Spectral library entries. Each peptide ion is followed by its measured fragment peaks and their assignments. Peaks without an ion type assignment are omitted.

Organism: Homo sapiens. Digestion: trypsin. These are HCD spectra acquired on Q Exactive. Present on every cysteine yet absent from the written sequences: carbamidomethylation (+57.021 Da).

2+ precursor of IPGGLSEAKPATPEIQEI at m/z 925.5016
{132.102, 37.90} = y1
{183.149, 44.82} = a2
{212.103, 45.67} = int PGG
{243.133, 61.97} = y2-H2O
{297.192, 39.26} = a4
{325.187, 83.13} = b4
{340.187, 43.59} = int PEI
{371.192, 100.00} = y3-H2O
{389.202, 34.55} = y3
{410.276, 37.65} = a5
{438.273, 34.37} = b5
{468.246, 36.45} = int PEIQ
{674.859, 48.70} = b14++
{725.389, 89.70} = b8
{728.384, 82.38} = y6
{731.404, 37.49} = b15++
{786.423, 31.36} = b16-H2O++
{795.432, 40.52} = b16++
{853.473, 96.15} = b9
{860.449, 47.03} = y17-NH3++
{868.962, 31.19} = y17++
{997.522, 54.86} = y9
{1122.618, 97.41} = b12
{1348.719, 63.23} = b14
{1412.743, 43.21} = y13
{1461.806, 57.52} = b15
Est. probability: 0.99